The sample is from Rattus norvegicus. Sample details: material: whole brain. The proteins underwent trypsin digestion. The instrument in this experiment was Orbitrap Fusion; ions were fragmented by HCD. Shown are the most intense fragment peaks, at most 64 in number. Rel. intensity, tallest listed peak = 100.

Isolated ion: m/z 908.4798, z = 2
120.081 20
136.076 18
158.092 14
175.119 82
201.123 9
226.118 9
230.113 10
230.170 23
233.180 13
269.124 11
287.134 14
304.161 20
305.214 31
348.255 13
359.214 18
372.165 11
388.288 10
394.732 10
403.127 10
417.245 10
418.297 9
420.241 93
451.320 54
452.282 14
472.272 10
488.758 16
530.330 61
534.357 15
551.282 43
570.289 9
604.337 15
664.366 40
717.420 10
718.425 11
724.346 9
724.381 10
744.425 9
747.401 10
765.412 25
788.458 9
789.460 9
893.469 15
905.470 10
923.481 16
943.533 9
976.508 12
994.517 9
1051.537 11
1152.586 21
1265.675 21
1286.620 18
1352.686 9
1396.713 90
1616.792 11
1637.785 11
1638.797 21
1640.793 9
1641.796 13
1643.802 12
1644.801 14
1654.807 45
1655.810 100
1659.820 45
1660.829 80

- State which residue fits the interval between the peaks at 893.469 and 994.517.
  Gap of 101.048 observed, consistent with residue mass 101.048 for threonine (T).

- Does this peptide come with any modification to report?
  Yep: a TMTpro tag on the N-terminus.

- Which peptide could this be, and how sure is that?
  {"(+304.21)-DMLTQTYELIER": "firm"}

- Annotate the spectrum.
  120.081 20 unknown
136.076 18 imm. Y
158.092 14 y1-NH3
175.119 82 y1
201.123 9 unknown
226.118 9 unknown
230.113 10 internal TQ
230.170 23 unknown
233.180 13 unknown
269.124 11 unknown
287.134 14 y2-NH3
304.161 20 y2
305.214 31 whole tag
348.255 13 unknown
359.214 18 unknown
372.165 11 unknown
388.288 10 unknown
394.732 10 unknown
403.127 10 unknown
417.245 10 y3
418.297 9 unknown
420.241 93 b1
451.320 54 unknown
452.282 14 unknown
472.272 10 unknown
488.758 16 unknown
530.330 61 y4
534.357 15 unknown
551.282 43 b2
570.289 9 unknown
604.337 15 unknown
664.366 40 b3
717.420 10 unknown
718.425 11 unknown
724.346 9 unknown
724.381 10 unknown
744.425 9 unknown
747.401 10 b4-H2O
765.412 25 b4
788.458 9 unknown
789.460 9 unknown
893.469 15 b5
905.470 10 y7-H2O
923.481 16 y7
943.533 9 unknown
976.508 12 b6-H2O
994.517 9 b6
1051.537 11 y8
1152.586 21 y9
1265.675 21 y10
1286.620 18 b8
1352.686 9 unknown
1396.713 90 y11
1616.792 11 unknown
1637.785 11 unknown
1638.797 21 unknown
1640.793 9 unknown
1641.796 13 unknown
1643.802 12 unknown
1644.801 14 unknown
1654.807 45 unknown
1655.810 100 unknown
1659.820 45 unknown
1660.829 80 unknown

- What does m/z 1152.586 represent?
  m/z 1152.586 is assigned as y9, that is, the last 9 residues (TQTYELIER), charge 1+.

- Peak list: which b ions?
  b1, b2, b3, b4, b5, b6 and b8.

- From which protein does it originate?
  General transcription factor 3C polypeptide 1 (Gtf3c1, Q63505), residues 370 to 381.

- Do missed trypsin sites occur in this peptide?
  No, none.